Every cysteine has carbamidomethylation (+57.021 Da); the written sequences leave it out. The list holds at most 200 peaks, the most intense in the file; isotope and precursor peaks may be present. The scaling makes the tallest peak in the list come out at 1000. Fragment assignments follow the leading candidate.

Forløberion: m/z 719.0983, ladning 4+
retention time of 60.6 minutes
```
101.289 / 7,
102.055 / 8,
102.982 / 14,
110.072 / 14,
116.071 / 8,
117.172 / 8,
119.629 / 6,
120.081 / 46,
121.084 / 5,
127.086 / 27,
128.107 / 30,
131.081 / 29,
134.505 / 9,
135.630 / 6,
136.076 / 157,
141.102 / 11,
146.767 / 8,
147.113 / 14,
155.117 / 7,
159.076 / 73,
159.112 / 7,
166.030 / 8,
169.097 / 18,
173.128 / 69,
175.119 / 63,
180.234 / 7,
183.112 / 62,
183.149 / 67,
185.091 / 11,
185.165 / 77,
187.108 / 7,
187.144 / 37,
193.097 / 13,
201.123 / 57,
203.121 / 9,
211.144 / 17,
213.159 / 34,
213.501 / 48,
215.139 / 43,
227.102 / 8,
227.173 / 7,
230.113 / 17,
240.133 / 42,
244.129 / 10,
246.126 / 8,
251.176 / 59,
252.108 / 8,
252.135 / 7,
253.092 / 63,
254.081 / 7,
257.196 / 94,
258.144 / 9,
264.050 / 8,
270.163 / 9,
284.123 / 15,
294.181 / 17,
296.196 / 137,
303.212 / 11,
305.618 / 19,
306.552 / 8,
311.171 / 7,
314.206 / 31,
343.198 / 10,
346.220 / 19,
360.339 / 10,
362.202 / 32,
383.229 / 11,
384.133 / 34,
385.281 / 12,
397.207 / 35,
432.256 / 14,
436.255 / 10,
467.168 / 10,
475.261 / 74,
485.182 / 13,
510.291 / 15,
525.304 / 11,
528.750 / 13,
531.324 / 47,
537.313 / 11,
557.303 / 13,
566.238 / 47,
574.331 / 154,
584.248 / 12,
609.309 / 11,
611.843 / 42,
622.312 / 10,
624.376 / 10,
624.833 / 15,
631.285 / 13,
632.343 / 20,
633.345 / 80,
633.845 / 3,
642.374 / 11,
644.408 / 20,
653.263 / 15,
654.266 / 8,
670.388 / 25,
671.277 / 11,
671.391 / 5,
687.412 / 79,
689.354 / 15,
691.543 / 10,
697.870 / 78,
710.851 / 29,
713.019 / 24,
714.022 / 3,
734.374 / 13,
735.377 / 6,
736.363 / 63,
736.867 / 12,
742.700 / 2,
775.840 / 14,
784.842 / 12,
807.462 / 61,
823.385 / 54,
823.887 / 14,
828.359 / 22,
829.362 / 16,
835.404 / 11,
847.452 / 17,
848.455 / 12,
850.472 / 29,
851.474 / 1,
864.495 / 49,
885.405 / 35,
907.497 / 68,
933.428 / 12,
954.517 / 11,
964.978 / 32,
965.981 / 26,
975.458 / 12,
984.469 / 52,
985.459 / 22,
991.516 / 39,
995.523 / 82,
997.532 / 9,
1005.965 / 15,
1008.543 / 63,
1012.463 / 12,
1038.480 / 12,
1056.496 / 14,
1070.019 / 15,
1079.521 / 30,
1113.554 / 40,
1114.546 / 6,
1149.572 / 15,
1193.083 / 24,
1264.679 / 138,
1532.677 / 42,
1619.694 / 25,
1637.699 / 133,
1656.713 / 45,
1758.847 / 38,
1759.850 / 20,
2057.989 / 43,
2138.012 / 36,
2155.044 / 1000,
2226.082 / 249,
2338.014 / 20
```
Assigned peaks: 175.119 y1 +R; 346.220 y2 +K(carb); 475.261 y3 +E; 574.331 y4 +V; 687.412 y5 +L; 850.472 y6 +Y; 907.497 y7 +G; 1008.543 y8 +T; 253.092 b2 +DH; 384.133 b3 +M; 485.182 b4 +T; 584.248 b5 +V; 671.277 b6 +S; 985.459 b8 +WK; 1056.496 b9 +A; 528.750 b9²⁺; 784.842 b15²⁺; 828.359 b16²⁺ +S; 933.428 b18²⁺ +PI; 1012.463 b20²⁺ +TG; 557.303 y4-NH3; 670.388 y5-NH3; 991.516 y8-NH3; 467.168 b4-H2O; 566.238 b5-H2O; 653.263 b6-H2O; 1038.480 b9-H2O; 775.840 b15-H2O²⁺; 1637.699 b16-H2O; 240.133 int APA; 284.123 int PAD; 102.055 immonium E; 110.072 immonium H; 136.076 immonium Y; 654.266 b6-H2O 13C; 671.391 y5-NH3 13C; 851.474 y6 13C
Peptide: DHMTVSWKAPADDGGSPITGYLVEK(carb)R
Estimated confidence: probable
Chemical formula: C125H193N35O41S
Monoisotopic mass: 2872.3814 Da
Error: -6.0 ppm
Intensity explained: 23%
Protein: Titin (Ttn, A2ASS6)
Protein positions: 21291-21316
Species: Mus musculus
Observed mass: 2872.364 Da
Stretches of unproven order: D1-H2, W7-K8, P10-G15, P17-I18

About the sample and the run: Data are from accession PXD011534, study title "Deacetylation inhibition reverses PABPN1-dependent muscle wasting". organism=Mus musculus. The study asks how reduced PABPN1 levels cause muscle wasting by comparing proteome and acetylome of mouse muscles expressing shRNA against PABPN1 with control muscles. Acetylated peptides were enriched with anti-acetyl-lysine beads and analysed alongside total proteomes. Sample details: genotype: PABPN1 knockdown (shRNA); extract: acetyl-lysine peptide enrichment. For digestion, trypsin was used. The peptides were measured on Q Exactive.